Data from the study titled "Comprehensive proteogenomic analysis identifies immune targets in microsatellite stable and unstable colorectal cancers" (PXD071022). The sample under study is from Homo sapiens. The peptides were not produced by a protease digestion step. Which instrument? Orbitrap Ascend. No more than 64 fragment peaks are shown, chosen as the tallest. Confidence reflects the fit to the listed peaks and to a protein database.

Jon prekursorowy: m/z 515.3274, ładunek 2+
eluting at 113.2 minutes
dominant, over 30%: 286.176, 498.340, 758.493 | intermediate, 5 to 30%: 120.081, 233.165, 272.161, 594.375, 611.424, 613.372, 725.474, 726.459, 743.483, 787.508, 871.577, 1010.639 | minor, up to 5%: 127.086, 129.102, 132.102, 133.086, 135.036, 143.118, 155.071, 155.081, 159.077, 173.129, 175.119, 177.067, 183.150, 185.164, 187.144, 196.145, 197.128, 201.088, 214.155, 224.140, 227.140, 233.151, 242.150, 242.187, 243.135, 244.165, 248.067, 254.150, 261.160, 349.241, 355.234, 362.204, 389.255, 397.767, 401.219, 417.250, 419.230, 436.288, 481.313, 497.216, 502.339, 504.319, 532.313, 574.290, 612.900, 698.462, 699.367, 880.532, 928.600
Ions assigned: 175.119 y1+; 498.340 y4+; 611.424 y5+; 758.493 y6+; 871.577 y7+; 436.288 y7++; 928.600 y8+; 159.077 b2+; 272.161 b3+; 419.230 b4+; 532.313 b5+; 481.313 y4-NH3+; 254.150 b3-H2O+; 401.219 b4-H2O+; 244.165 a3+; 504.319 a5+; 233.165 int. IF-CO; 261.160 int. IF; 120.081 immonium F
Top candidate: TGIFLPILR
Probability: 99%
Precursor mass error: +1.9 ppm
Share of listed intensity explained: 54%
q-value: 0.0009
Taxon: Homo sapiens
Neutral mass: 1028.640 Da